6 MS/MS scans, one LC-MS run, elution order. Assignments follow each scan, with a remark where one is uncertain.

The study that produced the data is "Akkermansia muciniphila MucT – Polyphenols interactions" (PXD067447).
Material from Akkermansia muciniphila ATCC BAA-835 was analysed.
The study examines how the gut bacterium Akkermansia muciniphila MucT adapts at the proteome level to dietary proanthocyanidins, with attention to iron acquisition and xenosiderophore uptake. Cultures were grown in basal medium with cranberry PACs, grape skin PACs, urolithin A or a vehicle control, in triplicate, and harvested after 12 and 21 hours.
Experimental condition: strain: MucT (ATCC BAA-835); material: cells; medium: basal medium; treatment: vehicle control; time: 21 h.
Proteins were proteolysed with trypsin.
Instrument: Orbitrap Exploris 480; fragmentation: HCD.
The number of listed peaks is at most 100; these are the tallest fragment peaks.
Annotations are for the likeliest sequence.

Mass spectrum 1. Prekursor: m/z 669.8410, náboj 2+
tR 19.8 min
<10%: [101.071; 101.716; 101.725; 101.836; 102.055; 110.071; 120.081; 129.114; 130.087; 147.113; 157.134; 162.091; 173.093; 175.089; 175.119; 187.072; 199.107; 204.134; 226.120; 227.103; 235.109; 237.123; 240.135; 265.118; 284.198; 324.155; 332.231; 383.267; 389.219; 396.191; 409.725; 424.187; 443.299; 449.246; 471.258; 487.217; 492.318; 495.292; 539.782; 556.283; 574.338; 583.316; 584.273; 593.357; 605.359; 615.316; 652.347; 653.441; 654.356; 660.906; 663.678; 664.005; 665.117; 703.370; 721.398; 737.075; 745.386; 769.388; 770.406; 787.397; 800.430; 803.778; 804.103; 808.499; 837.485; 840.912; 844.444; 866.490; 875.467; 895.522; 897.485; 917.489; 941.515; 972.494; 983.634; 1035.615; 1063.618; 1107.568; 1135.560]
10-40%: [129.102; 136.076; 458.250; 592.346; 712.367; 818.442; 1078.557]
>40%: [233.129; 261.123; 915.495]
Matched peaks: 147.11: y1 +K | 204.13: y2 +G | 332.23: y3 +K | 495.29: y4 +Y | 592.35: y5 +P | 818.44: y7 +PE | 409.73: y7(2+) | 915.50: y8 +P | 458.25: y8(2+) | 1078.56: y9 +Y | 539.78: y9(2+) | 261.12: b2 +(+26)-AY | 424.19: b3 +Y | 129.10: y1-H2O | 130.09: y1-NH3 | 800.43: y7-H2O | 897.49: y8-H2O | 449.25: y8-H2O(2+) | 233.13: a2 | 396.19: a3 | 199.11: int. PE-CO | 227.10: int. PE | 324.16: int. PPE | 389.22: int. PYK | 487.22: int. YPPE | 584.27: int. PPEPY | 615.32: int. PEPYK | 712.37: int. PPEPYK | 102.06: E immonium | 136.08: Y immonium
Match: (+26)-AYYPPEPYKGK - 75%

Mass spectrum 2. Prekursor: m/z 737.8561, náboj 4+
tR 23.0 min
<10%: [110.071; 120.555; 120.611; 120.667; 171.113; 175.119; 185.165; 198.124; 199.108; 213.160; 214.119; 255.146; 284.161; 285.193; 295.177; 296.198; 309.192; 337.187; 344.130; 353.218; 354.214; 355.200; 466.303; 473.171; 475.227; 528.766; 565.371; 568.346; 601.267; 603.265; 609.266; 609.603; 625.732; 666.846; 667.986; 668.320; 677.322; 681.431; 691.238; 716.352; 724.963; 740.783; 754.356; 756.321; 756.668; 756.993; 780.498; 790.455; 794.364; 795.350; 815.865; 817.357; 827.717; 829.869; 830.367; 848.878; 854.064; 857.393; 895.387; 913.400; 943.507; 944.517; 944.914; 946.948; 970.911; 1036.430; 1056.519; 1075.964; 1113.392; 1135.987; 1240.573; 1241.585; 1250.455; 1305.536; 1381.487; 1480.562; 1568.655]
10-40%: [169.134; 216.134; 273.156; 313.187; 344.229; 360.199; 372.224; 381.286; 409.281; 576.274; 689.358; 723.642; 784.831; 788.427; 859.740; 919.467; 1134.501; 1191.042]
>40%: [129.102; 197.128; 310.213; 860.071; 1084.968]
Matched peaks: 175.12: y1 +R | 360.20: y3 +NA | 475.23: y4 +D | 576.27: y5 +T | 689.36: y6 +I | 788.43: y7 +V | 919.47: y8 +M | 1056.52: y9 +H | 528.77: y9(2+) | 970.91: y18(2+) | 1036.43: y19(2+) +M | 1084.97: y20(2+) +P | 723.64: y20(3+) | 1134.50: y21(2+) +V | 756.67: y21(3+) | 1191.04: y22(2+) +I | 794.36: y22(3+) | 1240.57: y23(2+) +V | 859.74: y24(3+) +P | 216.13: b2 +SK | 273.16: b3 +G | 372.22: b4 +V | 568.35: b6 +PV | 681.43: b7 +I | 780.50: b8 +V | 946.95: b19(2+) | 677.32: b20(3+) +H | 756.32: y14-H2O(2+) | 1568.66: y15-H2O | 784.83: y15-H2O(2+) | 848.88: y16-H2O(2+) | 913.40: y17-H2O(2+) | 1075.96: y20-H2O(2+) | 198.12: b2-H2O | 199.11: b2-NH3 | 255.15: b3-H2O | 354.21: b4-H2O | 355.20: b4-NH3 | 344.23: a4 | 169.13: int. VP-CO | 185.17: int. VI-CO | 197.13: int. VP | 213.16: int. VI | 285.19: int. KGV | 296.20: int. VPV | 310.21: int. PVI | 353.22: int. GVPV | 409.28: int. VPVI | 110.07: H immonium | 860.07: y24(3+) isotope
Match: SKGVPVIVPMD(-h2o)EKGH(ox)CGGCHMVITDNAR - 40%; or SKGVPVIVPM(ox)DE(-h2o)KGHCGGCHMVITDNAR - 30%; or SKGVPVIVPM(ox)D(-h2o)EKGHCGGCHMVITDNAR - 15%
Localization is not certain.

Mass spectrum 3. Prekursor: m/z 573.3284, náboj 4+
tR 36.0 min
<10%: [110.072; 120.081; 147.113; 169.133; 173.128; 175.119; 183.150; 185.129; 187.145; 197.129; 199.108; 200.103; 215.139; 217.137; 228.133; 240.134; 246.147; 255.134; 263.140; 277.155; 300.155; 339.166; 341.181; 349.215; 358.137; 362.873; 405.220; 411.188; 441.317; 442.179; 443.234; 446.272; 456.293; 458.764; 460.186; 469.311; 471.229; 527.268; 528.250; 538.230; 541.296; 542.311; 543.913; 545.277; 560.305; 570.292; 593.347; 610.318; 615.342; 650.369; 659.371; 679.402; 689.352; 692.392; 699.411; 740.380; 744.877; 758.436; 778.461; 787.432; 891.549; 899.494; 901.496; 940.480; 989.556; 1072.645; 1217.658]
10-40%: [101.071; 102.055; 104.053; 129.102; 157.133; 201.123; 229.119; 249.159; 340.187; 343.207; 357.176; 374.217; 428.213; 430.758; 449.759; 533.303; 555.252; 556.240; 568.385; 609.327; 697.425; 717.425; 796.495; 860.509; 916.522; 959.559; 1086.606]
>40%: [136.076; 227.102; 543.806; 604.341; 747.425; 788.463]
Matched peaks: 175.12: y1 +R | 343.21: y3 +PA | 456.29: y4 +L | 593.35: y5 +H | 650.37: y6 +G | 747.43: y7 +P | 374.22: y7(2+) | 860.51: y8 +I | 430.76: y8(2+) | 989.56: y9 +E | 1086.61: y10 +P | 543.81: y10(2+) | 362.87: y10(3+) | 1217.66: y11 +M | 609.33: y11(2+) | 469.31: b5 | 568.39: b6 +V | 697.43: b7 +E | 349.22: b7(2+) | 796.50: b8 +V | 959.56: b9 +Y | 1072.65: b10 +I | 240.13: b3-NH3 | 120.08: b3-H2O(2+) | 441.32: a5 | 199.11: int. PE-CO | 201.12: int. VE-CO | 227.10: int. PE | 228.13: int. GAV | 229.12: int. VE | 249.16: int. YI-CO | 263.14: int. VY | 277.16: int. YI | 340.19: int. PEI | 471.23: int. IMPE | 102.06: E immonium | 104.05: M immonium | 110.07: H immonium | 136.08: Y immonium
Match: KGAVLVEVYIMPEIPGHLPAR via the M+1 peak - 99%

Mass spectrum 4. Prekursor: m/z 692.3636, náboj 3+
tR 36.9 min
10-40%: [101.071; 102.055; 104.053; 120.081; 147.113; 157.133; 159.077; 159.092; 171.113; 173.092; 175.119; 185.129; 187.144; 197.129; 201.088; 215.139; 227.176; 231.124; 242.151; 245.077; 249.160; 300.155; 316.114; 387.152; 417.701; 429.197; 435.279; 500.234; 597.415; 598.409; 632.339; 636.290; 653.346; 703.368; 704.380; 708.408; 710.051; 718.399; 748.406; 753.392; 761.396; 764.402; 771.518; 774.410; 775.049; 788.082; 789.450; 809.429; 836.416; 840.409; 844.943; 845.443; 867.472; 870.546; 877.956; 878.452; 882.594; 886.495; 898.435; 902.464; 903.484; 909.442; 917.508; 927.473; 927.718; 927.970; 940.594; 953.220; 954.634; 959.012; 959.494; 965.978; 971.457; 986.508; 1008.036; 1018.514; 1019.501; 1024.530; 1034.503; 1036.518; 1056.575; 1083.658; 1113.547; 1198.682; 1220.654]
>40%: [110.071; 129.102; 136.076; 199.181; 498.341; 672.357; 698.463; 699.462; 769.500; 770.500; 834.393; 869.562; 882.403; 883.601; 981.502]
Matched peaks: 175.12: y1 +R | 632.34: y6 | 703.37: y7 +A | 774.41: y8 +A | 845.44: y9 +A | 1019.50: y10 +C(pam) | 809.43: y15(2+) | 844.94: y16(2+) +A | 902.46: y17(2+) +D | 959.01: y18(2+) +L | 159.08: b2 +SA | 761.40: b7 | 1056.58: b10 +VPV | 102.06: E immonium | 120.08: F immonium
Match: SALDAFRVPVC(pam)AAAGELSAR - 40%

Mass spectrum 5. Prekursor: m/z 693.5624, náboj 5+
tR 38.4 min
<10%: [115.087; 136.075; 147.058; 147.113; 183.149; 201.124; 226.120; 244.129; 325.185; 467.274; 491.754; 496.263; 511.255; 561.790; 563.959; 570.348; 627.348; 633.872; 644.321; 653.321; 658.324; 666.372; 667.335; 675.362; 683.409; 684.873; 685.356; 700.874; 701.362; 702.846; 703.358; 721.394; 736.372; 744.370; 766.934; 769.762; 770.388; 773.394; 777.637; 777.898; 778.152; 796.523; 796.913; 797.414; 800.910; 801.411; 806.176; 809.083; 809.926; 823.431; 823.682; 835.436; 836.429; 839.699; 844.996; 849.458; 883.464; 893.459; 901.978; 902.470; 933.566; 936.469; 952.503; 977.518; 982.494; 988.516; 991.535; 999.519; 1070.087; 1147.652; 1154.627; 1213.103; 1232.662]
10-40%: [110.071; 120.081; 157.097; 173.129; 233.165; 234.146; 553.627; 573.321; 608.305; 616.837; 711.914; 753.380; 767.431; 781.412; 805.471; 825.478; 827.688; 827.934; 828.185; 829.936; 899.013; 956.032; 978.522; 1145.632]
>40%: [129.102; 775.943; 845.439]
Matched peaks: 147.11: y1 +K | 234.15: y2 +S | 1145.63: y10 | 573.32: y10(2+) | 1232.66: y11 +S | 616.84: y11(2+) | 666.37: y12(2+) +V | 796.91: y14(2+) +SC(pam) | 845.44: y15(2+) +P | 563.96: y15(3+) | 901.98: y16(2+) +L | 952.50: y17(2+) +T | 1213.10: y22(2+) | 809.08: y22(3+) | 157.10: b2 +GV | 244.13: b3 +S | 836.43: y15-H2O(2+) | 893.46: y16-NH3(2+) | 226.12: b3-H2O | 658.32: b7-H2O | 736.37: b14-H2O(2+) | 129.10: a2 | 110.07: H immonium | 120.08: F immonium | 797.41: y14(2+) isotope
Match: GVSLFDGLHIPESHATLPSC(pam)VSPATIRIMESK - 40%

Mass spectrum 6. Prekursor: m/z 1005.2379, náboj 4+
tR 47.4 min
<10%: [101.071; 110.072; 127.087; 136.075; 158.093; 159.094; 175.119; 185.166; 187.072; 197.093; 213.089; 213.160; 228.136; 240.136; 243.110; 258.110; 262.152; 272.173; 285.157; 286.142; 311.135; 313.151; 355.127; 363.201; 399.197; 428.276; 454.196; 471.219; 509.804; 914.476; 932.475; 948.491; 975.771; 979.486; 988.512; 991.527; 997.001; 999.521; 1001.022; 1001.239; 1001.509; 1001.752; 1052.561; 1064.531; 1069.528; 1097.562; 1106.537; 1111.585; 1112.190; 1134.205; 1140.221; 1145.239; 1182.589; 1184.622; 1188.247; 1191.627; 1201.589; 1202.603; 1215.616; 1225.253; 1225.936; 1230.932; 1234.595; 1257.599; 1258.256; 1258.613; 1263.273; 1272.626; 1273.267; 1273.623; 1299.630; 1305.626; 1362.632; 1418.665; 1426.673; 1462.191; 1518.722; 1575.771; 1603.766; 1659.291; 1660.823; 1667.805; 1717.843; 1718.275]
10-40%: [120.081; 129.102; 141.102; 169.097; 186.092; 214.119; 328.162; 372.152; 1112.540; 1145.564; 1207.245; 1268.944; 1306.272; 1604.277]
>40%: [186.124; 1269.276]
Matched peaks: 175.12: y1 +R | 262.15: y2 +S | 363.20: y3 +T | 1362.63: y24(2+) | 1426.67: y25(2+) +Q | 1462.19: y26(2+) +A | 1518.72: y27(2+) +L | 1603.77: y29(2+) +GL | 1069.53: y29(3+) | 1667.81: y30(2+) +Q | 1112.19: y30(3+) | 1145.24: y31(3+) +V | 1188.25: y32(3+) +E | 1207.25: y33(3+) +G | 1230.93: y34(3+) +A | 1268.94: y35(3+) +N | 214.12: b2 +NV | 328.16: b3 +N | 399.20: b4 +A | 158.09: y1-NH3 | 1659.29: y30-NH3(2+) | 197.09: b2-NH3 | 311.14: b3-NH3 | 1106.54: b21-H2O(2+) | 1215.62: b23-H2O(2+) | 186.12: a2 | 141.10: int. PA-CO | 169.10: int. PA | 187.07: int. GE | 228.14: int. VQ | 243.11: int. NAG | 258.11: int. AGE | 285.16: int. VNA | 286.14: int. GEV | 372.15: int. NAGE | 101.07: Q immonium | 120.08: F immonium | 136.08: Y immonium | 1145.56: y31(3+) isotope | 1269.28: y35(3+) isotope | 1604.28: y29(2+) isotope
Match: NVNAGEVQGLLAQCYFKMS(-h2o)PPAFEKGM(ox)ENLTSCVTSR - 10%; or NVNAGEVQGLLAQCYFKM(ox)SPPAFEKGMENLT(-h2o)SCVTSR - 10%; or NVNAGEVQGLLAQCYFKM(ox)SPPAFE(-h2o)KGMENLTSCVTSR - 5%; or NVNAGEVQGLLAQCYFKM(ox)SPPAFEKGME(-h2o)NLTSCVTSR - 5%
Localization is not certain.